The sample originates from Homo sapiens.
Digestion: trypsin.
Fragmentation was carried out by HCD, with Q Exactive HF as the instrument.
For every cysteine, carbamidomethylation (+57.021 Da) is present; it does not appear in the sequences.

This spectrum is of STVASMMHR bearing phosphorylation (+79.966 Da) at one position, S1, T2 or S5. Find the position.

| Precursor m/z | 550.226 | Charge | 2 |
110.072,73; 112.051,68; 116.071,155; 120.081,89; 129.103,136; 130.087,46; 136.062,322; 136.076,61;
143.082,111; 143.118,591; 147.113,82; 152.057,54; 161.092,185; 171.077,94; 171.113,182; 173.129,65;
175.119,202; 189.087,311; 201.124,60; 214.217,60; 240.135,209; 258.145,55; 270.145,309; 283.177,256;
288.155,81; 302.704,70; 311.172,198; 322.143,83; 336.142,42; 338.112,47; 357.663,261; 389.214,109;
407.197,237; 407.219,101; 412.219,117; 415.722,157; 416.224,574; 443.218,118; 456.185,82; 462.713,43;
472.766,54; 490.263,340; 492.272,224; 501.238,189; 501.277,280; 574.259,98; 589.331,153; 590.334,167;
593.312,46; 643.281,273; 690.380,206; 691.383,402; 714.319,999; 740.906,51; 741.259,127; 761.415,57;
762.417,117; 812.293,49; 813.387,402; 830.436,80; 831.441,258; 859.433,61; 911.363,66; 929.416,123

A modification at S5 accounts for b2 at 189.087, y7(2+) at 456.185 and y5 at 741.259, whereas one at T2 does not. Placement on S5 fits b2 at 189.087, y7(2+) at 456.185 and y5 at 741.259; placement on S1 does not. So it is S5: STVAS[Phospho]MMHR.

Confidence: firm
Assigned peaks: 714.319 is y6-H3PO4; 813.387 is y7-H3PO4; 189.087 is b2; 270.145 is b3-H2O; 643.281 is y5-H3PO4; 357.663 is y6-H3PO4(2+); 407.197 is y7-H3PO4(2+); 175.119 is y1; 501.238 is prec-H3PO4(2+); 161.092 is a2; 741.259 is y5; 443.218 is y3; 574.259 is y4; 171.077 is b2-H2O; 322.143 is y5-H3PO4(2+); 456.185 is y7(2+); 288.155 is b3; 110.072 is H immonium; 911.363 is y7; 812.293 is y6; 338.112 is internal VAS[Phospho]